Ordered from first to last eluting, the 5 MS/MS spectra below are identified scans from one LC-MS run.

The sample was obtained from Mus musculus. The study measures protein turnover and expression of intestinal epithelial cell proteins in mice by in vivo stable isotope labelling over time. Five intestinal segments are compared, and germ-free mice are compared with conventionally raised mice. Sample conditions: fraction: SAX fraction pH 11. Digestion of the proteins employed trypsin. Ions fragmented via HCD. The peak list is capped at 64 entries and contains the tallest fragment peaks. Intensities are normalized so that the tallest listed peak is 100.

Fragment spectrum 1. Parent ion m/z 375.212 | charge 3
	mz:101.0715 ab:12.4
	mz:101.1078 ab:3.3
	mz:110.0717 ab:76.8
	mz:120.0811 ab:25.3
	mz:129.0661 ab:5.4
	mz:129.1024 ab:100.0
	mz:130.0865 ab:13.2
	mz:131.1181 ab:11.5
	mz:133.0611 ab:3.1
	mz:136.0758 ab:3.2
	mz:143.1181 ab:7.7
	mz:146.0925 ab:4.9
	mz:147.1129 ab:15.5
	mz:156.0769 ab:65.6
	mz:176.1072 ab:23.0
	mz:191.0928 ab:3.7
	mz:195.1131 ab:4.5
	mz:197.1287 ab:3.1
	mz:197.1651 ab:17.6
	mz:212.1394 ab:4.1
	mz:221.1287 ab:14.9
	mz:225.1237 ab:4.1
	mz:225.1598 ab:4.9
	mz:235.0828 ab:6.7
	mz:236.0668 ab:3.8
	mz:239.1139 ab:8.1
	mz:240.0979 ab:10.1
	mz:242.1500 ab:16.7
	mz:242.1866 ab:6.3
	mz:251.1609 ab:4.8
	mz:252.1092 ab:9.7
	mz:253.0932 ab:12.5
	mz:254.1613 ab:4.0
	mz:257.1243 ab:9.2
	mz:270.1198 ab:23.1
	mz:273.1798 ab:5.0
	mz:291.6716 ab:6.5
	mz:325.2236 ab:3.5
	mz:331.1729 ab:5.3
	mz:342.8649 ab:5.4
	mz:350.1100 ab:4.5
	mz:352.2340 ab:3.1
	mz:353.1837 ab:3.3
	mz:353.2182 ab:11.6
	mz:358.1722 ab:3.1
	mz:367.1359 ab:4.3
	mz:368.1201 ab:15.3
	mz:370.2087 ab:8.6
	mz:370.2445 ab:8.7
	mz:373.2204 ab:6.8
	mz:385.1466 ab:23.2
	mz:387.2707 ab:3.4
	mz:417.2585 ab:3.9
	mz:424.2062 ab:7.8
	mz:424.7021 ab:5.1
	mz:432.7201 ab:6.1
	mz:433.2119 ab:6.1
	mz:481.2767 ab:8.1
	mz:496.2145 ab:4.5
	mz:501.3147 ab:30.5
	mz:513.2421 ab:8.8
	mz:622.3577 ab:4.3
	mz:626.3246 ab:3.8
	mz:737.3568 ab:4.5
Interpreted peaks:
mz,ion
110.07,imm. H
156.08,y1
385.15,y3
270.12,y2
368.12,y3-17
253.09,y2-17
101.07,imm. Q
353.22,b3-17
252.11,y2-18
257.12,y4(2+)
513.24,y4
370.24,b3
370.21,int(IQQ)
481.28,b4-17
242.19,b2
433.21,y7-17(2+)
225.16,b2-17
737.36,y6-17
496.21,y4-17
367.14,y3-18
626.32,y5
101.11,a1
352.23,b3-18
358.17,int(KN(deam)N)
Plausible peptides:
1) KIQQLKN(deam)NH (0.98)
Intensity explained: 45%
Neutral mass: 1122.614 Da

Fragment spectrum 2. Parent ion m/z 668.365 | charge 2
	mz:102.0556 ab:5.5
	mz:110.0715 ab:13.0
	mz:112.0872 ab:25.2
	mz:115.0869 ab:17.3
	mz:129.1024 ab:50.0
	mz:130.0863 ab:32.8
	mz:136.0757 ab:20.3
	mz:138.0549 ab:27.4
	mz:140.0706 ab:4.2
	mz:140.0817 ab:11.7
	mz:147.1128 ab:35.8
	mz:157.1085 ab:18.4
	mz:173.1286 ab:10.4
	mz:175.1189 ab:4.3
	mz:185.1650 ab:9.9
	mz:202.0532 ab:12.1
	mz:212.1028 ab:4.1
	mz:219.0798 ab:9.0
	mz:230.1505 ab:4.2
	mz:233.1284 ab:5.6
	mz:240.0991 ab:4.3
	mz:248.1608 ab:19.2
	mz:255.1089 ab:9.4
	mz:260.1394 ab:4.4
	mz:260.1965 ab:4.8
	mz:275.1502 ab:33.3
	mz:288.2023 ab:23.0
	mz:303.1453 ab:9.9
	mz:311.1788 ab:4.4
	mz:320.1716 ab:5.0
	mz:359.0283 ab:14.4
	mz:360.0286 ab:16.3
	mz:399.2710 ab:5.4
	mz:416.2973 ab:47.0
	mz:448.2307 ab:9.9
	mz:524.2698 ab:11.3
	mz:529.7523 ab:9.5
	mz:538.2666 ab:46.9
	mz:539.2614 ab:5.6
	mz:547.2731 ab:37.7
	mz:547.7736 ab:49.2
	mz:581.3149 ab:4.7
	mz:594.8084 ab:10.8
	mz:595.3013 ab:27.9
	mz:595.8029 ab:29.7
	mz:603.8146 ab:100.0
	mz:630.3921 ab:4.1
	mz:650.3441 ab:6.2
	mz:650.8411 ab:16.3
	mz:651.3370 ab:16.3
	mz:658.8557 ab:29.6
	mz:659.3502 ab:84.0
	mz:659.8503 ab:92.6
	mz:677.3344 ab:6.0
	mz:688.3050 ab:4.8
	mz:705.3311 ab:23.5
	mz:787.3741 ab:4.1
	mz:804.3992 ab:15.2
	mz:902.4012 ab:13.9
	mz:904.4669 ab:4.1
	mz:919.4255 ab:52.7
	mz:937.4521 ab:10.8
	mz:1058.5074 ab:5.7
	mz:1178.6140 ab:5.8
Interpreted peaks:
mz,ion
659.85,precursor-17(2+) 13C
659.35,precursor-17(2+)
919.43,b7
129.10,y1-18
416.30,y3
538.27,b8(2+)
147.11,y1
130.09,y1-17
658.86,precursor-18(2+)
112.09,imm. R-17
705.33,b5
136.08,imm. Y
804.40,b6
902.40,b7-17
594.81,b9(2+)
303.15,b2-17
448.23,b3
529.75,b8-17(2+)
677.33,a5
1178.61,y9
1058.51,b8-17
102.06,imm. E
399.27,y3-17
320.17,b2
688.31,b5-17
260.20,y2
787.37,b6-17
630.39,y5
Plausible peptides:
1) RYQQEVDRIK isolated at M+1 (0.99)
Intensity explained: 52%
Neutral mass: 1334.715 Da (M+1 peak)

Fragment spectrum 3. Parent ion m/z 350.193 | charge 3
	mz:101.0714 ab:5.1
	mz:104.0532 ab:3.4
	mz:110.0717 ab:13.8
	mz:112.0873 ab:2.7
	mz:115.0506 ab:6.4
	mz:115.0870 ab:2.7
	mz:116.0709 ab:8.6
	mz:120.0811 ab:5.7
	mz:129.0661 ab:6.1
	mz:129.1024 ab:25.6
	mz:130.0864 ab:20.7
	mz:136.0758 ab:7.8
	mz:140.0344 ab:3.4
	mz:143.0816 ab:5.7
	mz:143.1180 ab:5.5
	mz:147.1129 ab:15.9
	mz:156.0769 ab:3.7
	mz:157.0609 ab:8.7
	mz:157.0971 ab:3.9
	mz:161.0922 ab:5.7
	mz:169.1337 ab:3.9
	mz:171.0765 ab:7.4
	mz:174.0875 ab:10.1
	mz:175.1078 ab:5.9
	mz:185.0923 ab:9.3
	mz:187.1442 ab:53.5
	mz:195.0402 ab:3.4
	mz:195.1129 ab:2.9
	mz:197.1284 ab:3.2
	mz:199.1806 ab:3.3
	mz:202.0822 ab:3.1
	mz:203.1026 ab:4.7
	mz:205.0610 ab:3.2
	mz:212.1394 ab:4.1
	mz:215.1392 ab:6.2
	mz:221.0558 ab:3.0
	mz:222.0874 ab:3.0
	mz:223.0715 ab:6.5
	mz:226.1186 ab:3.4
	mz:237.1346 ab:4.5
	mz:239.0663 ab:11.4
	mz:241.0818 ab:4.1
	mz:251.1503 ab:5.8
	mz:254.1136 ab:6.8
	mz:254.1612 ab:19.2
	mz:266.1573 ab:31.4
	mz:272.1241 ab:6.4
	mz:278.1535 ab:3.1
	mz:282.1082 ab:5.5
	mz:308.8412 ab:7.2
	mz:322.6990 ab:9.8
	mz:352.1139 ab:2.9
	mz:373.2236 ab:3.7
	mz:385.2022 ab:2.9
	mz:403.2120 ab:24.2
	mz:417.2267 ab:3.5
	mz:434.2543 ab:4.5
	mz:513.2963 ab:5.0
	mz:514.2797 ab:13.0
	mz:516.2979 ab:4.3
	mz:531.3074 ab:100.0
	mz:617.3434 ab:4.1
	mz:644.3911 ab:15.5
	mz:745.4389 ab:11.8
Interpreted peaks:
mz,ion
531.31,y4
187.14,int(TL-28)
266.16,y4(2+)
129.10,y1-18
130.09,y1-17
254.16,int(PR)
147.11,y1
644.39,y5
514.28,y4-17
745.44,y6
174.09,a2
322.70,y5(2+)
185.09,int(TT-18)
215.14,int(TL)
175.11,int(TT-28)
513.30,y4-18
203.10,int(TT)
434.25,y3
373.22,y6(2+)
417.23,y3-17
104.05,imm. M
197.13,int(TL-18)
278.15,y2
202.08,b2
385.20,int(PRM)
112.09,imm. R-17
Plausible peptides:
1) NSTTLPRMK isolated at M+1 (0.99)
Intensity explained: 63%
Neutral mass: 1047.557 Da (M+1 peak)

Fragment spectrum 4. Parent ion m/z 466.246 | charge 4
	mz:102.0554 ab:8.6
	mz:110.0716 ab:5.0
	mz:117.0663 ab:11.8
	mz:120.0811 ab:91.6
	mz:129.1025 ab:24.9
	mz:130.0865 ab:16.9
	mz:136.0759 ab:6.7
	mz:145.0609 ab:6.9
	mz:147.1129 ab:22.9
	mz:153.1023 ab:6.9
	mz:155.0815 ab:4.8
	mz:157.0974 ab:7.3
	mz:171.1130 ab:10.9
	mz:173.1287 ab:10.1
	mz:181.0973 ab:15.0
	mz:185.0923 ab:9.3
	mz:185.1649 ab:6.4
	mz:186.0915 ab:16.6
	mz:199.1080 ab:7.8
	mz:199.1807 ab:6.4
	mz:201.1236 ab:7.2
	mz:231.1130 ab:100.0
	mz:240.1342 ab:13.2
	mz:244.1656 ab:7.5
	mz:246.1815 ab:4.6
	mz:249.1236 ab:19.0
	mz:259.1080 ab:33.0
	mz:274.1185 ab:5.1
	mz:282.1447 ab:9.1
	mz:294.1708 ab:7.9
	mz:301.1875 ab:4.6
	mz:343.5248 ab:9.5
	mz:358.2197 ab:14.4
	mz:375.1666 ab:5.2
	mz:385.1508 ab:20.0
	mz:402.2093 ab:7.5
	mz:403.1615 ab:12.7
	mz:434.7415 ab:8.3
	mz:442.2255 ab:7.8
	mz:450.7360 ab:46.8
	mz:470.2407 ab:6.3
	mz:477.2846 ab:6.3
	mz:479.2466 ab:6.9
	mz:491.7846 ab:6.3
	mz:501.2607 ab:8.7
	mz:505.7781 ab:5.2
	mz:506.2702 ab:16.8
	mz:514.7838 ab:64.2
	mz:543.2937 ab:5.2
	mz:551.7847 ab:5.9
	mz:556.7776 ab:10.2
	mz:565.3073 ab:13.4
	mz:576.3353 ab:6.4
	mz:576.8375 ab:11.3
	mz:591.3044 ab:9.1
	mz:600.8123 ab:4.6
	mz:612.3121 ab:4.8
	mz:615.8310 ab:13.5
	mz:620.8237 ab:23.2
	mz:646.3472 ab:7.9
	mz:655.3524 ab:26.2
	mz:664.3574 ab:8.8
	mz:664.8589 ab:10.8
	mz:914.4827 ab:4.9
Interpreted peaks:
mz,ion
120.08,imm. F
514.78,y8(2+)
259.11,b2-18
655.35,y11-18(2+)
129.10,y1-18
147.11,y1
249.12,a2
130.09,y1-17
506.27,y8-17(2+)
181.10,int(PT-18)
358.22,y5(2+)
615.83,y10(2+)
565.31,y9(2+)
403.16,b4-18
117.07,int(GS-28)
171.11,int(PT-28)
664.86,y11(2+) 13C
173.13,int(SL-28)
343.52,y8(3+)
185.09,int(PS)
664.36,y11(2+)
102.06,a1
199.11,int(PT)
157.10,int(PS-28)
201.12,int(SL)
145.06,int(GS)
505.78,y8-18(2+)
914.48,y7-17
Plausible peptides:
1) EFGSLPTTPSEQRQRK isolated at M+1 (0.90)
Intensity explained: 54%
Neutral mass: 1860.955 Da (M+1 peak)

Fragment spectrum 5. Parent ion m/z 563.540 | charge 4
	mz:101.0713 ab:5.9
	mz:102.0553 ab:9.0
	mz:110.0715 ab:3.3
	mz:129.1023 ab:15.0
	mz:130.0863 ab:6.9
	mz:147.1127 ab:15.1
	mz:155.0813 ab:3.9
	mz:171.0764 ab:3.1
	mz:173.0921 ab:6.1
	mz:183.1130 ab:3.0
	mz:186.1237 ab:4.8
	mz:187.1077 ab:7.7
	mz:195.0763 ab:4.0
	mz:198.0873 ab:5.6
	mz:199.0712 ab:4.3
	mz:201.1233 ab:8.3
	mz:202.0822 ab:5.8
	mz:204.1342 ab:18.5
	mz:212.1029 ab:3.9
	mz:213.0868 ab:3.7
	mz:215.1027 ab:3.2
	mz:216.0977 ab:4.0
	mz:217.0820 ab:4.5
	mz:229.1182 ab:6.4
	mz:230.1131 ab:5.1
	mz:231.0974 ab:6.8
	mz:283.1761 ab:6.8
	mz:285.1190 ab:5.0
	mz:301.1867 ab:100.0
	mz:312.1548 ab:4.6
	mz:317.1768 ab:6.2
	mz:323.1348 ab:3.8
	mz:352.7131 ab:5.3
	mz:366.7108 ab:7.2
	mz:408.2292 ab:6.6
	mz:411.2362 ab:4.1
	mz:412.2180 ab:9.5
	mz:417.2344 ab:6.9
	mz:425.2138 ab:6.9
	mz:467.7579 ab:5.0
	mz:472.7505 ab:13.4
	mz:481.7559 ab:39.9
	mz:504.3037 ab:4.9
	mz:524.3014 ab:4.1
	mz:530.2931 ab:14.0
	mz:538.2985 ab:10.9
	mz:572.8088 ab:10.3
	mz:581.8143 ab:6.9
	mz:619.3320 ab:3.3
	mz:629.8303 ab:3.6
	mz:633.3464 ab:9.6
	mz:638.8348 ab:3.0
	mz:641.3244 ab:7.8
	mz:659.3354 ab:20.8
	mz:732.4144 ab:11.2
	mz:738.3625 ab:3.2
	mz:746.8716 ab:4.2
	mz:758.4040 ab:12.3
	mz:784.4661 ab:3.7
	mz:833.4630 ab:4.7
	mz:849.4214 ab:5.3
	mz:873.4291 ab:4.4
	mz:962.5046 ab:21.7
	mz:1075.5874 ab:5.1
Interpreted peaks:
mz,ion
301.19,y3
481.76,b8(2+)
962.50,b8
659.34,y6
204.13,y2
147.11,y1
129.10,y1-18
530.29,y5
472.75,b8-18(2+)
758.40,y7
732.41,b6
538.30,b9(2+)
572.81,b10-18(2+)
633.35,b5
412.22,y4-17
102.06,imm. E
201.12,int(VT)
641.32,y6-18
187.11,y2-17
366.71,b6(2+)
130.09,y1-17
581.81,b10(2+)
417.23,b7(2+)
283.18,y3-18
231.10,int(TE)
408.23,b7-18(2+)
229.12,int(EV)
317.18,b5(2+)
101.07,imm. Q
202.08,int(SN)
198.09,int(NT-18)
1075.59,b9
230.11,int(TQ)
504.30,b4
186.12,y2-18
833.46,b7
217.08,int(TD)
873.43,y8
199.07,int(TD-18)
746.87,b13(2+)
411.24,y4-18
216.10,int(NT)
212.10,int(TQ-18)
155.08,int(PG)
213.09,int(TE-18)
629.83,b11-18(2+)
110.07,imm. H
619.33,int(PRHEV)
215.10,int(DV)
738.36,b13-17(2+)
638.83,b11(2+)
183.11,int(VT-18)
Plausible peptides:
1) IPRHEVTEISNTDVETQPGK isolated at M+1 (0.99)
Intensity explained: 90%
Neutral mass: 2250.131 Da (M+1 peak)